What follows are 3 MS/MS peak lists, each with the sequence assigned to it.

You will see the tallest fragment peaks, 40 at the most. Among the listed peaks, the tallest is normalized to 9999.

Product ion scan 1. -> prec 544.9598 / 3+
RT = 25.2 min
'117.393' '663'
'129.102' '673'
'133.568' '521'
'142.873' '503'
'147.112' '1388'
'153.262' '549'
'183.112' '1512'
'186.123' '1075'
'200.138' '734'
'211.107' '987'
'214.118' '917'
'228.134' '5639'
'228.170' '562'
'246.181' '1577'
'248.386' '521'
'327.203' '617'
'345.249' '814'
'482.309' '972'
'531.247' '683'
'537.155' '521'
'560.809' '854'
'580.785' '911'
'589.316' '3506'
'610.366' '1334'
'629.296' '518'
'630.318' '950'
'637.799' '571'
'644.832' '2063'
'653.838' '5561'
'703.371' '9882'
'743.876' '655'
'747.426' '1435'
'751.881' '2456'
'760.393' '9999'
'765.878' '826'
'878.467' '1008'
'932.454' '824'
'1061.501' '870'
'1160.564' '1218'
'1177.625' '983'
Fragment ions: 147.11 = y1, 246.18 = y2, 345.25 = y3, 482.31 = y4, 610.37 = y5, 747.43 = y6, 878.47 = y7, 560.81 = y8++, 1177.63 = y9, 589.32 = y9++, 653.84 = y10++, 703.37 = y11++, 760.39 = y12++, 228.13 = b2, 327.20 = b3, 743.88 = b12++, 129.10 = y1-H2O, 228.17 = y2-H2O, 644.83 = y10-H2O++, 751.88 = y12-NH3++, 211.11 = b2-NH3, 200.14 = a2, 186.12 = int. NV-CO, 214.12 = int. NV
Peptide call: INVEGK(+114.04)MHQHVVK
Confidence: 99%

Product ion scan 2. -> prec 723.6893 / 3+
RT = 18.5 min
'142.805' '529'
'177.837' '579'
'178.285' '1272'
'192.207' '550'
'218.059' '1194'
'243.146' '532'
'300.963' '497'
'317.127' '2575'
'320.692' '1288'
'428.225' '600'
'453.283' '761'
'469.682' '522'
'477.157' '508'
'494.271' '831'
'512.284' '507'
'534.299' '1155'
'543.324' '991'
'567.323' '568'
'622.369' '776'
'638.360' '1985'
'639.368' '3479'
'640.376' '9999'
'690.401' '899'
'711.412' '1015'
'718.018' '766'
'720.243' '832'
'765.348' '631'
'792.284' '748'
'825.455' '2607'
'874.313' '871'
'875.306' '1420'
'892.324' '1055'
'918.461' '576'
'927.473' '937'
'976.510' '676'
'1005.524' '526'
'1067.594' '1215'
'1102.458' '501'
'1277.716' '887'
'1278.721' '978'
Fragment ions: 543.32 = y4, 640.38 = y5, 320.69 = y5++, 711.41 = y6, 825.46 = y7, 1067.59 = y8, 534.30 = y8++, 639.37 = y10++, 976.51 = y16++, 218.06 = b2, 317.13 = b3, 477.16 = b4, 720.24 = b6, 892.32 = b8, 1102.46 = b10, 765.35 = b13++, 918.46 = y15-NH3++, 874.31 = b8-H2O, 875.31 = b8-NH3, 718.02 = prec-NH3+++, 428.23 = int. K(+114.04)NA, 453.28 = int. PIK(+114.04), 494.27 = int. PPGK(+114.04), 567.32 = int. PIK(+114.04)N, 638.36 = int. PIK(+114.04)NA
Peptide call: C(+57.02)GVC(+57.02)NEATPIK(+114.04)NAPPGK(+114.04)K
Confidence: 90%

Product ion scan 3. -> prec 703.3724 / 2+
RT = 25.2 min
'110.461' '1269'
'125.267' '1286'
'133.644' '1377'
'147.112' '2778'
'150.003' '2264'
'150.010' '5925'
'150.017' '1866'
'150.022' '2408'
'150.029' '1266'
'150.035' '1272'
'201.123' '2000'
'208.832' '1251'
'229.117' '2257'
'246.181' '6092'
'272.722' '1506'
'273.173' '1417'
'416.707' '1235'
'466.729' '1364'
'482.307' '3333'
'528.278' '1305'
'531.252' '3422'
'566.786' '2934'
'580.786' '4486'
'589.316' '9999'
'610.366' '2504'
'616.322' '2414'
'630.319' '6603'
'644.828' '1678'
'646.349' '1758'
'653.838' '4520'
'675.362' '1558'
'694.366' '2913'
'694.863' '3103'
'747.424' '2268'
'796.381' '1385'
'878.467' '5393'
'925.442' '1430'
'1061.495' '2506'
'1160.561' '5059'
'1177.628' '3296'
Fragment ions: 147.11 = y1, 246.18 = y2, 482.31 = y4, 610.37 = y5, 747.42 = y6, 878.47 = y7, 1177.63 = y9, 589.32 = y9++, 653.84 = y10++, 229.12 = b2, 528.28 = b4, 796.38 = b6, 1061.50 = b8, 531.25 = b8++, 1160.56 = b9, 580.79 = b9++, 630.32 = b10++, 644.83 = y10-H2O++, 201.12 = a2, 694.37 = prec-H2O++, 694.86 = prec-NH3++
Peptide call: VEGK(+114.04)MHQHVVK
Confidence: 99%

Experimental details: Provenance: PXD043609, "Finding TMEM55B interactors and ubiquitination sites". The sample was obtained from Homo sapiens. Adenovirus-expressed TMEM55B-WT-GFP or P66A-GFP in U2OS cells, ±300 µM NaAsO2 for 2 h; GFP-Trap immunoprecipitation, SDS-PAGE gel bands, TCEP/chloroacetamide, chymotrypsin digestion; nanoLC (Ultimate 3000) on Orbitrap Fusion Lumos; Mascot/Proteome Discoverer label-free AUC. Experimental condition: strain: U2OS; material: cells; genotype: overexpression of TMEM55B-GFP; extract: GFP immunoprecipitation, gel bands. How were the spectra acquired? On Orbitrap Fusion Lumos, using HCD.